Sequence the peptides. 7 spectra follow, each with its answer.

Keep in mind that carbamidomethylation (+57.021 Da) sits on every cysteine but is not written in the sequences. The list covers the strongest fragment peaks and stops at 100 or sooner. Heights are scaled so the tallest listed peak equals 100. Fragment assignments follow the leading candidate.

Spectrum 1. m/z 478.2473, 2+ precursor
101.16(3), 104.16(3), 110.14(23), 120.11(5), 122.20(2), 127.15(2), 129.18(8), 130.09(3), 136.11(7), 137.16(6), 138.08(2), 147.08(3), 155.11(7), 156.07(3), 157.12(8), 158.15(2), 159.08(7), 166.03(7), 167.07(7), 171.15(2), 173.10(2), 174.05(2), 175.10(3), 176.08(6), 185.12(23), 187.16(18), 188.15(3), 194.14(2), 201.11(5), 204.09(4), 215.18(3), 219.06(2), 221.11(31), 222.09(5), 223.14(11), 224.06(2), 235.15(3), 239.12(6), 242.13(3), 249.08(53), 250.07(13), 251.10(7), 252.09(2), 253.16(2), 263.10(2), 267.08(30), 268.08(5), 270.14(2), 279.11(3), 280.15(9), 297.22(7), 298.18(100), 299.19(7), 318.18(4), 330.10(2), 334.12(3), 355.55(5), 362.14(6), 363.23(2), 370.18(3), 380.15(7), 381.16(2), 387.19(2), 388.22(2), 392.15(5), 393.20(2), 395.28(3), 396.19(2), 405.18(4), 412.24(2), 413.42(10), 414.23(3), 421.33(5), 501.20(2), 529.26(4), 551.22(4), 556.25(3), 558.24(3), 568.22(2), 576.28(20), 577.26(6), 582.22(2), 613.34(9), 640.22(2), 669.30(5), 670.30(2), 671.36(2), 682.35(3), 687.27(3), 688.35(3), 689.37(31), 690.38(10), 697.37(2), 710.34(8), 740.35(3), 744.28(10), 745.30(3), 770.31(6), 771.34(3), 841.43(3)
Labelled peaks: 185.12 y1; 298.18 y2; 576.28 y4; 689.37 y5; 267.08 b2; 380.15 b3; 280.15 y2-H2O; 558.24 y4-H2O; 249.08 b2-H2O; 362.14 b3-H2O; 640.22 b5-H2O; 239.12 a2; 413.42 y3 or y6(2+); 110.14 imm(H); 136.11 imm(Y); 381.16 b3 13C; 577.26 y4 13C; 690.38 y5 13C
Best hit: EHIYDLR[Label:13C(6)15N(4)]
Est. probability: 99%
Calculated monoisotopic mass: 954.4798 Da

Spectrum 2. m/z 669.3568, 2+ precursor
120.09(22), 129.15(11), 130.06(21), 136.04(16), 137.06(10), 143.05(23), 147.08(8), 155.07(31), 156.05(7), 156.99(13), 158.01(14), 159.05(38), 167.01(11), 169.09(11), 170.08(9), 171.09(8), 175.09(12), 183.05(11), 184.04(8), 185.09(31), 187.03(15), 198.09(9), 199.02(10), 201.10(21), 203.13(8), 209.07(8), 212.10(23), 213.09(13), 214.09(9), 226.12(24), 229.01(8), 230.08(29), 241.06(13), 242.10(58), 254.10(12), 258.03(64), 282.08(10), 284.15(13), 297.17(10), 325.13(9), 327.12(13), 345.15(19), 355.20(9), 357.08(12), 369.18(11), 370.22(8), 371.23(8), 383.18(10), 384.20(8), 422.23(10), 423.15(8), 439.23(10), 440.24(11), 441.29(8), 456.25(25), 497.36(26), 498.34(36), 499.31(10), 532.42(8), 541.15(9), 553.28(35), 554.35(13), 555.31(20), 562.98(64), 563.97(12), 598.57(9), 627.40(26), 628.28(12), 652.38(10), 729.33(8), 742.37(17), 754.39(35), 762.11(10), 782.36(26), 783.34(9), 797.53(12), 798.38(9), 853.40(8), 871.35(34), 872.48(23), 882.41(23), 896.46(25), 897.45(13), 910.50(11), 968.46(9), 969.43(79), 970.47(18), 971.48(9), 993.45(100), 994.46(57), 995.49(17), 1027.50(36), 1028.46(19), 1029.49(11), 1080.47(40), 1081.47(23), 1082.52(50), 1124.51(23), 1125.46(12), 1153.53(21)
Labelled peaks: 185.09 y1; 242.10 y2; 357.08 y3; 456.25 y4; 555.31 y5; 782.36 y7; 896.46 y8; 993.45 y9; 497.36 y9(2+); 1080.47 y10; 258.03 b3; 345.15 b4; 882.41 b9; 1153.53 b12; 327.12 b4-H2O; 230.08 a3; 897.45 y8 13C; 994.46 y9 13C; 1081.47 y10 13C
Best hit: SGISPNLNVVDGR[Label:13C(6)15N(4)]
Est. probability: 99%
Calculated monoisotopic mass: 1336.6974 Da

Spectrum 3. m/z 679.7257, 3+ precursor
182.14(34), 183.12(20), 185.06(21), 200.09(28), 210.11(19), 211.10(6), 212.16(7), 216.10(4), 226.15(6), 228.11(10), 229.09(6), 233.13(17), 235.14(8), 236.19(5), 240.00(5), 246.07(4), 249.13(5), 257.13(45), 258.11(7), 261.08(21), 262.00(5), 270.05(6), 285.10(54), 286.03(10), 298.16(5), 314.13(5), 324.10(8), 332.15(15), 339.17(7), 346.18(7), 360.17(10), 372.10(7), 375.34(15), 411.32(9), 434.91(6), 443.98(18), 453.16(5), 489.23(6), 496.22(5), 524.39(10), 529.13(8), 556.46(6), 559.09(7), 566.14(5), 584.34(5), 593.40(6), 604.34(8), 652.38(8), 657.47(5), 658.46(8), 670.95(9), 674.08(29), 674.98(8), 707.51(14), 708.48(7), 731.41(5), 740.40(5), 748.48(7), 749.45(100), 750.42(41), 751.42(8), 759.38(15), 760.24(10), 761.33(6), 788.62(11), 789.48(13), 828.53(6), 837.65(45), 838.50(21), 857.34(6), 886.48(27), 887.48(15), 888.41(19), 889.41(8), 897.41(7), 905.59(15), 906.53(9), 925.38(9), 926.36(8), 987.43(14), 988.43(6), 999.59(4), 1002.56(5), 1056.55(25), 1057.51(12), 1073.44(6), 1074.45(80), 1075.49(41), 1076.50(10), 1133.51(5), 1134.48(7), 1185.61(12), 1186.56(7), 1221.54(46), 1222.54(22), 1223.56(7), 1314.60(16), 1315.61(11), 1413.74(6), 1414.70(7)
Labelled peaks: 185.06 y1; 298.16 y2; 411.32 y3; 524.39 y4; 652.38 y5; 749.45 y6; 375.34 y6(2+); 886.48 y7; 443.98 y7(2+); 999.59 y8; 1056.55 y9; 529.13 y9(2+); 1185.61 y10; 593.40 y10(2+); 1314.60 y11; 1413.74 y12; 707.51 y12(2+); 837.65 y14(2+); 905.59 y15(2+); 228.11 b2; 731.41 y6-H2O; 210.11 b2-H2O; 346.18 b3-H2O; 1133.51 b10-H2O; 1134.48 b10-NH3; 200.09 a2; 750.42 y6 13C; 887.48 y7 13C; 1057.51 y9 13C; 1186.56 y10 13C; 1315.61 y11 13C; 1414.70 y12 13C
Best hit: QVK[Label:13C(6)15N(2)]PYVEEGLHPQIIIR[Label:13C(6)15N(4)]
Est. probability: 99%
Calculated monoisotopic mass: 2036.1538 Da

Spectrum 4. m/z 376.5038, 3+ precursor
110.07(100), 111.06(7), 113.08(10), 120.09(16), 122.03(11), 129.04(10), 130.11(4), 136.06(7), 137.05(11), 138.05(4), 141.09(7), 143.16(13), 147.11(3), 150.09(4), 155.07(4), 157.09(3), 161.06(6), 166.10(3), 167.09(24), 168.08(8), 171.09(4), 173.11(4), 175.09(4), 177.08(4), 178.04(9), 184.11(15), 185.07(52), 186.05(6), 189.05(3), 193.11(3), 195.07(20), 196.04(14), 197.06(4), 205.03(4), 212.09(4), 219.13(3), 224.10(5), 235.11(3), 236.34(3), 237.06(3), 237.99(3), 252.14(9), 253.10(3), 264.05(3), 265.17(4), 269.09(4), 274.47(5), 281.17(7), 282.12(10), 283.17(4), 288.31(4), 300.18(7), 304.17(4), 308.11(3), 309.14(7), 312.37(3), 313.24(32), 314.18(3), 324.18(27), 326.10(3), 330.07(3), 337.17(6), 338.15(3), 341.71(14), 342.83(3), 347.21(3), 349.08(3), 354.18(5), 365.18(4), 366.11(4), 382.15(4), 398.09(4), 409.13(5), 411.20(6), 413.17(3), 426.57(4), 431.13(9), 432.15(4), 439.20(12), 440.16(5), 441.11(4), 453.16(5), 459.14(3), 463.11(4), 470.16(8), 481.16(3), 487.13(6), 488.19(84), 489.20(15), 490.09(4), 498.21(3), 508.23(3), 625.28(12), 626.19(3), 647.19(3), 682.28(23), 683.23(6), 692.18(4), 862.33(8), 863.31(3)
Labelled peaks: 185.07 y1; 300.18 y2; 431.13 y3; 488.19 y4; 625.28 y5; 313.24 y5(2+); 682.28 y6; 341.71 y6(2+); 205.03 b2; 252.14 b6(2+); 282.12 y2-H2O; 413.17 y3-H2O; 470.16 y4-H2O; 120.09 a1; 177.08 a2; 167.09 y1-H2O or b4(2+); 110.07 imm(H); 489.20 y4 13C; 626.19 y5 13C; 683.23 y6 13C
Best hit: M[Oxidation]GAGLGHGMDR[Label:13C(6)15N(4)]
Est. probability: 99%
Calculated monoisotopic mass: 1126.4887 Da

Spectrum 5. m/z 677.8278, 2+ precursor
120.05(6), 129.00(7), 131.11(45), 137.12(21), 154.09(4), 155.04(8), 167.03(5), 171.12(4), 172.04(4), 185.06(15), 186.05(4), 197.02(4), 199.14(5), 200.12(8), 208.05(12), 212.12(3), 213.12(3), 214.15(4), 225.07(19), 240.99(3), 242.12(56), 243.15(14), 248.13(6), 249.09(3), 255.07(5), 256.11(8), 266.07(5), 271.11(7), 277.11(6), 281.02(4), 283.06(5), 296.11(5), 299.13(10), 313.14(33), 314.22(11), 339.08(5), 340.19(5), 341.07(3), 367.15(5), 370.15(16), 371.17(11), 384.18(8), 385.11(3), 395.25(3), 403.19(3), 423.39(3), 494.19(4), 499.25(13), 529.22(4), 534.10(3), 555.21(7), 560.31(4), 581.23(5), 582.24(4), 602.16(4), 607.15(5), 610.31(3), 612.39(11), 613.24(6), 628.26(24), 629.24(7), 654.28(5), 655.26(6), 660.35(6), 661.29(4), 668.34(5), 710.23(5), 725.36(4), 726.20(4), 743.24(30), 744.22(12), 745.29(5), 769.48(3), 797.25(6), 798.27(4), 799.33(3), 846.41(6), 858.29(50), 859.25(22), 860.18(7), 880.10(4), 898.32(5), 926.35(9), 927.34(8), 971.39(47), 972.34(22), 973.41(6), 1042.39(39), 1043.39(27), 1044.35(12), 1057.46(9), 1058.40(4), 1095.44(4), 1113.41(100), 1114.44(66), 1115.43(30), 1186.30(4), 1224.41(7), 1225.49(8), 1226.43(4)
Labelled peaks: 185.06 y1; 299.13 y3; 370.15 y4; 499.25 y5; 628.26 y6; 743.24 y7; 858.29 y8; 971.39 y9; 1042.39 y10; 1113.41 y11; 313.14 b3; 384.18 b4; 167.03 y1-H2O; 610.31 y6-H2O; 725.36 y7-H2O; 726.20 y7-NH3; 296.11 b3-NH3; 367.15 b4-NH3; 710.23 b7-NH3; 214.15 a2; 225.07 b2-NH3 or y2-NH3; 242.12 y2 or b2; 612.39 b6 or y12-H2O(2+); 629.24 y6 13C; 744.22 y7 13C; 859.25 y8 13C; 972.34 y9 13C; 1043.39 y10 13C; 1114.44 y11 13C
Best hit: LQAALDDEEAGGR[Label:13C(6)15N(4)]
Est. probability: 99%
Calculated monoisotopic mass: 1353.6400 Da

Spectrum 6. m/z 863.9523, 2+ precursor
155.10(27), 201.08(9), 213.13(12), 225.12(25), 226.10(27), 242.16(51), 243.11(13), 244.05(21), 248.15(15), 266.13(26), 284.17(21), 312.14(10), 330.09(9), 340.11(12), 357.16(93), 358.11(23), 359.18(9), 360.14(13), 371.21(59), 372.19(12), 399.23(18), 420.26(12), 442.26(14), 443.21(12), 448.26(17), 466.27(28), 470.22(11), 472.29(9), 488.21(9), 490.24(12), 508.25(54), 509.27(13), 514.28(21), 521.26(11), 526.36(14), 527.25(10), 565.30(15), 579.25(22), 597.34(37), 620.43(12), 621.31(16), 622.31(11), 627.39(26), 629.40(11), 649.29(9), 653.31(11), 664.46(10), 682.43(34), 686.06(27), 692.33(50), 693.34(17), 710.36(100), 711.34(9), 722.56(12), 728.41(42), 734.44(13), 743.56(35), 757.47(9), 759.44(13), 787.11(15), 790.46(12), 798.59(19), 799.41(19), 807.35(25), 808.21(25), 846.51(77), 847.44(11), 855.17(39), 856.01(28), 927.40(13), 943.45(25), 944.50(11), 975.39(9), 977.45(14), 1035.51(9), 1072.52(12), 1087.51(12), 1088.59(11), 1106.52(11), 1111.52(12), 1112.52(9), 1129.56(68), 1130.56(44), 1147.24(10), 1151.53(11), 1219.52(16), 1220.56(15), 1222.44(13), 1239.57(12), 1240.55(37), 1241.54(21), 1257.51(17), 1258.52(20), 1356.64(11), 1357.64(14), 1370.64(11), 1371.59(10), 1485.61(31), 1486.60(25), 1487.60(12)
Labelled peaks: 155.10 y1; 284.17 y2; 371.21 y3; 508.25 y4; 621.31 y5; 692.33 y6; 807.35 y7; 943.45 y8; 472.29 y8(2+); 1072.52 y9; 1129.56 y10; 565.30 y10(2+); 1257.51 y11; 629.40 y11(2+); 1370.64 y12; 686.06 y12(2+); 1485.61 y13; 743.56 y13(2+); 242.16 b2; 357.16 b3; 470.22 b4; 1035.51 b9; 1106.52 b10; 1356.64 b12; 266.13 y2-H2O; 490.24 y4-H2O; 1111.52 y10-H2O; 225.12 b2-NH3; 340.11 b3-NH3; 442.26 a4; 627.39 a6; 855.17 precursor-H2O(2+); 358.11 b3 13C; 372.19 y3 13C; 509.27 y4 13C; 693.34 y6 13C; 944.50 y8 13C; 1130.56 y10 13C; 1371.59 y12 13C; 1486.60 y13 13C
Best hit: LQDLQGEK[Label:13C(6)15N(2)]DALHSEK[Label:13C(6)15N(2)]
Est. probability: 99%
Calculated monoisotopic mass: 1725.8868 Da

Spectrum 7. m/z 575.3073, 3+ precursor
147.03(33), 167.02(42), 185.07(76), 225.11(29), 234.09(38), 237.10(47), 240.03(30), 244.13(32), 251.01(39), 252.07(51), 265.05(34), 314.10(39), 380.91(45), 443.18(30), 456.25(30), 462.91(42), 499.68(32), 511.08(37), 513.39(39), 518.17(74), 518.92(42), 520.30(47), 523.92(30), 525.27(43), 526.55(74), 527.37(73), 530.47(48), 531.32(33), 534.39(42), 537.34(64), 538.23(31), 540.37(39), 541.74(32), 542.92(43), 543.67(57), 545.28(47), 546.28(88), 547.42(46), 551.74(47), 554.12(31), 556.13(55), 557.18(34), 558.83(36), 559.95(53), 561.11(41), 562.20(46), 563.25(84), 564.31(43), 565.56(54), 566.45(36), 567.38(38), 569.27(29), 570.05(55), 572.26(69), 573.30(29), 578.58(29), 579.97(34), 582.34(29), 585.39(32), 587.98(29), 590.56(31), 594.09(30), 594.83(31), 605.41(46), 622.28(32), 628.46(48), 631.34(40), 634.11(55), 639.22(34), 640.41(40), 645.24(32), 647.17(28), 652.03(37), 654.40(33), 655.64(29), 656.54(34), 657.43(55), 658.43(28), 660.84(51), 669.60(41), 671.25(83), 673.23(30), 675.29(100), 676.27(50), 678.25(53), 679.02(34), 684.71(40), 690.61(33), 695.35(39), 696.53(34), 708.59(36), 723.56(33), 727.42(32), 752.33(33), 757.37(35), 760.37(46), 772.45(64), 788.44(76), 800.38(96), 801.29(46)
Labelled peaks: 185.07 y1; 314.10 y2; 443.18 y3; 572.26 y4; 671.25 y5; 800.38 y6; 525.27 y8(2+); 654.40 y10(2+); 546.28 b4; 675.29 b5; 788.44 b6; 462.91 b7(2+); 569.27 precursor-H2O(3+); 573.30 y4 13C; 676.27 b5 13C; 801.29 y6 13C
Best hit: K[Label:13C(6)15N(2)]R[Label:13C(6)15N(4)]NEELK[Label:13C(6)15N(2)]EVEEER[Label:13C(6)15N(4)]
Est. probability: 99%
Calculated monoisotopic mass: 1722.8986 Da

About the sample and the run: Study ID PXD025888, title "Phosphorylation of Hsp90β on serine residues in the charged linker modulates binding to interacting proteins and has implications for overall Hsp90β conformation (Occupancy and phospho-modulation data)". The sample material stems from Homo sapiens. The data come from Orbitrap Fusion. The fragment scans are low resolution (about ±0.5 m/z).